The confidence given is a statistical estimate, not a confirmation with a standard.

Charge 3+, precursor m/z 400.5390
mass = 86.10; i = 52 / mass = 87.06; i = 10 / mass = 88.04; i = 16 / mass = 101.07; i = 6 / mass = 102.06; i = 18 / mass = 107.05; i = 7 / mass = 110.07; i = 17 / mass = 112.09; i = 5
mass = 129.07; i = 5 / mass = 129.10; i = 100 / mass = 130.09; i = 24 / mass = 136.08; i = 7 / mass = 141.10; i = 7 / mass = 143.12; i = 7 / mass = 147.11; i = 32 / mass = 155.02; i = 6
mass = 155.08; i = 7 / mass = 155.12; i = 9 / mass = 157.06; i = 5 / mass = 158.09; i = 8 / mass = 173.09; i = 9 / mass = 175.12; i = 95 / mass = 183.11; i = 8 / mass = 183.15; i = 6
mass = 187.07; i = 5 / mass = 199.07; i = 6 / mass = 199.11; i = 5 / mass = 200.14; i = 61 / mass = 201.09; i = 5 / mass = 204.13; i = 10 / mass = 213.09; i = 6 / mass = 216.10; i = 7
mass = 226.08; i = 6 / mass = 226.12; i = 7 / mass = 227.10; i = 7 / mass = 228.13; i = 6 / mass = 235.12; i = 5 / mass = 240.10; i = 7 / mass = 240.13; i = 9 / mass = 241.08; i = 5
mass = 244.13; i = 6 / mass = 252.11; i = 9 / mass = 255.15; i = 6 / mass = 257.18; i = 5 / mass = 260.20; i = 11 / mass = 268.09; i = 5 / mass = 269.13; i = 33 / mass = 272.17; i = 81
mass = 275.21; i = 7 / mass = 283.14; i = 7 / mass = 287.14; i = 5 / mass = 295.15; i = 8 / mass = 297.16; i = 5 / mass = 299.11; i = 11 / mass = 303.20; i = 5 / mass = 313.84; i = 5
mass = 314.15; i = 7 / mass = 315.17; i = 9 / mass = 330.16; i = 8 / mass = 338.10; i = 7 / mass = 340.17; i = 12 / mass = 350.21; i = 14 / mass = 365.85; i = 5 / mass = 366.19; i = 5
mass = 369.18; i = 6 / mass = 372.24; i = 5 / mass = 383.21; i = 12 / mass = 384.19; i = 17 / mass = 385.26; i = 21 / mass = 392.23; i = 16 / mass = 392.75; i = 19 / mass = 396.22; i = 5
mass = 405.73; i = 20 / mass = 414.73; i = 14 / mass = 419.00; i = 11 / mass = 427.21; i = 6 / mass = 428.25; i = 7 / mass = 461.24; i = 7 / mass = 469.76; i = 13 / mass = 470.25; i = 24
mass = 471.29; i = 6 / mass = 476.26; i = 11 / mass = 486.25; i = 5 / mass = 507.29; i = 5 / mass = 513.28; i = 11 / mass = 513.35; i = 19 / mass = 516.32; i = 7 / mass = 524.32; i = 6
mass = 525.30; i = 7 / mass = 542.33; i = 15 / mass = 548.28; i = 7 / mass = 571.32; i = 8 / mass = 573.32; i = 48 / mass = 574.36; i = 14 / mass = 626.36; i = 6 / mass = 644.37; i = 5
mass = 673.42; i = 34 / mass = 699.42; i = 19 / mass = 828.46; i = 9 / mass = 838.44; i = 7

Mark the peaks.
y1: 175.12
y2: 272.17
y3: 385.26
y6: 699.42
y6++: 350.21
y7: 828.46
y7++: 414.73
y8+++: 315.17
y1-NH3: 158.09
y2-NH3: 255.15
y7-H2O++: 405.73
SLNI internal: 428.25
imm L/I: 86.10
imm N: 87.06
imm D: 88.04
imm E: 102.06
imm R-NH3: 112.09

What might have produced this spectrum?
[Acetyl]-VDDESLNIPR 0.90